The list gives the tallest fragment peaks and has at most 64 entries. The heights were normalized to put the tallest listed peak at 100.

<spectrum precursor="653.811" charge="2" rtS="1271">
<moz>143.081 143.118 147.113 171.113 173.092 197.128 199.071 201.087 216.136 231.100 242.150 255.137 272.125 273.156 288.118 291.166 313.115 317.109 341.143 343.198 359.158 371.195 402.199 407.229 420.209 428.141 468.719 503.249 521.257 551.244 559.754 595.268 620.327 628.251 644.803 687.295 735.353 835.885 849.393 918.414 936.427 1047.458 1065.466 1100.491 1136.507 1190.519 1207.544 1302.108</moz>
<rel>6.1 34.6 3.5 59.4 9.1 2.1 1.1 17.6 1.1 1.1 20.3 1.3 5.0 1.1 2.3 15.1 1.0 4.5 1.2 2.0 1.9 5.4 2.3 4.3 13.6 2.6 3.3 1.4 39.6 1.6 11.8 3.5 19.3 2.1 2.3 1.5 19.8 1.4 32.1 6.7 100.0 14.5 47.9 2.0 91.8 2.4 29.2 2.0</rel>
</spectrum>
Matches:
#1 VAAESNDVTEGSK (very strong)
Calculated monoisotopic mass: 1305.6048 Da
Matched intensity: 96%
Bonds covered: 11 of 12
Precursor neutral mass: 1305.607 Da
Stretches of unproven order: G11-S12
Peak identities: {"y9": 936.43, "y11": 1136.51, "b2": 171.11, "y10": 1065.47, "y5": 521.26, "a2": 143.12, "y8": 849.39, "y12": 1207.54, "b3": 242.15, "y7": 735.35, "y6": 620.33, "int(AE)": 201.09, "y3": 291.17, "y10-H2O": 1047.46, "y4": 420.21, "y11-H2O²⁺": 559.75, "int(AE-CO)": 173.09, "y9-H2O": 918.41, "int(AA)": 143.08, "b4": 371.20, "int(AAE)": 272.13, "int(SND)": 317.11, "y12-H2O²⁺": 595.27, "y1": 147.11, "y9²⁺": 468.72, "y12-NH3": 1190.52, "int(AES)": 288.12, "y4-H2O": 402.20, "parent-H2O²⁺": 644.80, "a4": 343.20, "int(AAES)": 359.16, "b7": 687.30, "y5-H2O": 503.25, "y2-H2O": 216.14, "y3-H2O": 273.16}

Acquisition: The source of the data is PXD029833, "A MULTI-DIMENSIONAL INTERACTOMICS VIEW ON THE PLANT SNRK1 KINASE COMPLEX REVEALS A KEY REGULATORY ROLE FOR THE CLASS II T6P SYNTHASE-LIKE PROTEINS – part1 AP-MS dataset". Origin (species): Arabidopsis thaliana. The study maps the protein interaction landscape of the plant SnRK1 kinase complex in Arabidopsis. This part holds affinity purification–mass spectrometry runs of GSrhino-tagged SnRK1 subunits and interactors, expressed in cell cultures or seedlings, with some experiments using DSP cross-linking or digitonin. Protease: trypsin.